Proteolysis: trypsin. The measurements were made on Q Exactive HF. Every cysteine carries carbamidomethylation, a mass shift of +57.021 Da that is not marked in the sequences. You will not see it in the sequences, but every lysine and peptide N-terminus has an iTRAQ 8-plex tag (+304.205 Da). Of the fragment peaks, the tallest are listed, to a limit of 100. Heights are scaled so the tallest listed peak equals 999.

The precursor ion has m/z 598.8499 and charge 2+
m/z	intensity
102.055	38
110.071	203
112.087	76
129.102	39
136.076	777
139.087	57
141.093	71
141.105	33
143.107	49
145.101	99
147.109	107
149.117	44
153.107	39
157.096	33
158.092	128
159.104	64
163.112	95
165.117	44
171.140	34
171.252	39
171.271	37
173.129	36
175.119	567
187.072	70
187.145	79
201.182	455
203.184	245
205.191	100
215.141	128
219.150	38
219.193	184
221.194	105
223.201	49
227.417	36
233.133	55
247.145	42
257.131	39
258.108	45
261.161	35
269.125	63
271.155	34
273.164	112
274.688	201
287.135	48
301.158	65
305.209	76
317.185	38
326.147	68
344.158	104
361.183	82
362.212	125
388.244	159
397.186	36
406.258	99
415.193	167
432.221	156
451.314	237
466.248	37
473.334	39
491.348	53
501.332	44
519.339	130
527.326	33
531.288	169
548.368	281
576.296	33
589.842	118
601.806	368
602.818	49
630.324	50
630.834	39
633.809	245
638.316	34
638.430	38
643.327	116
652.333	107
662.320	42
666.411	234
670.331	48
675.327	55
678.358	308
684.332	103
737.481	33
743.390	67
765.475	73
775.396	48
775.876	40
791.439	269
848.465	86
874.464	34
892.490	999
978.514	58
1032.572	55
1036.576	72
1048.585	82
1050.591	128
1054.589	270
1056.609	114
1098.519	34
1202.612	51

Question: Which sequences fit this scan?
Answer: TLFVAGER 99%

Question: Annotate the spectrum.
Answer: 102.055 imm(E), 112.087 imm(R-NH3), 158.092 y1-NH3, 175.119 y1, 258.108 int AGE, 287.135 y2-NH3, 344.158 y3-NH3, 361.183 y3, 406.258 b1, 415.193 y4-NH3, 432.221 y4, 491.348 a2, 501.332 b2-H2O, 519.339 b2, 531.288 y5, 589.842 precursor-H2O(2+), 666.411 b3, 678.358 y6, 737.481 a4, 765.475 b4, 791.439 y7

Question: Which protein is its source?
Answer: Acyl-CoA synthetase short-chain family member 3, mitochondrial (ACSS3, A0A452FSI0), residues 419 to 426; number of other genes with the same peptide: 1.